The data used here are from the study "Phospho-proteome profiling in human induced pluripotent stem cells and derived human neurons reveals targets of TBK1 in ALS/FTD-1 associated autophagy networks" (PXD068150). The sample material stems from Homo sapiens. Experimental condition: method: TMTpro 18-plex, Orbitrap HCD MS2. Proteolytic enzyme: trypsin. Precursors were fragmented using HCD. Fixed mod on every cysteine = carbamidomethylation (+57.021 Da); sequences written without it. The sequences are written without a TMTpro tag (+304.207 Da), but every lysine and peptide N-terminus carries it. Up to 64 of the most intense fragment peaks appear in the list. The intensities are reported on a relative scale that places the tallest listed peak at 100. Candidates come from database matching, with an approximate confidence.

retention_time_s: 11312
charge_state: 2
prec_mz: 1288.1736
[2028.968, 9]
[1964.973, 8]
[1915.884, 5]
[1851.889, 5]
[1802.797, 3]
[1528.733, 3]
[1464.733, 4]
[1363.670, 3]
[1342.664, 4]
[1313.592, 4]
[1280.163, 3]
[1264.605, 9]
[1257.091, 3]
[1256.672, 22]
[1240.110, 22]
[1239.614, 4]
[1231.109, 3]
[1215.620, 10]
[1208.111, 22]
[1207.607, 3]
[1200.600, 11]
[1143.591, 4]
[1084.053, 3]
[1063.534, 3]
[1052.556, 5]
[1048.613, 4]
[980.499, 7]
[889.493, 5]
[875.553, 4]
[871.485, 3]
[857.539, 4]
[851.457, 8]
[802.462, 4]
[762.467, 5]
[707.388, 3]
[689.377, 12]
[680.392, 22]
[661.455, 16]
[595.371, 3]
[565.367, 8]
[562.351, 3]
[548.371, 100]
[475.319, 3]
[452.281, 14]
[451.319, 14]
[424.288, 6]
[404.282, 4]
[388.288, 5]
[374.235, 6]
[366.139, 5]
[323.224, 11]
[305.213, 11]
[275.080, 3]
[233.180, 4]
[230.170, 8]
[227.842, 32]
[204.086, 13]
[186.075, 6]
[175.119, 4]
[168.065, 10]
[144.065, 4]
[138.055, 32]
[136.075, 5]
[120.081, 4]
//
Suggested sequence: FLDGNEM[+15.9949]TLADCNLLPK
Confidence in the match: 99%
Formula: C100[13C]14H185N23[15N]4O35S2 | Calculated monoisotopic mass: 2574.3319 Da | Explained intensity: 36% | Cleavages seen: 9 of 16 | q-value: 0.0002 | From protein: Chloride intracellular channel protein 4 (CLIC4, Q9Y696) | Organism: Homo sapiens | Residues the ladder does not order: G4-N5, M7-D11, C12-L14
Interpreted peaks:
* 120.081 = imm(F)
* 305.213 = whole tag
* 424.288 = a(1)
* 451.319 = y(1)
* 452.281 = b(1)
* 548.371 = y(2)
* 565.367 = b(2)
* 661.455 = y(3)
* 680.392 = b(3)
* 851.457 = b(5)
* 980.499 = b(6)
* 1048.613 = y(6)
* 1063.534 = b(7)-CH4SO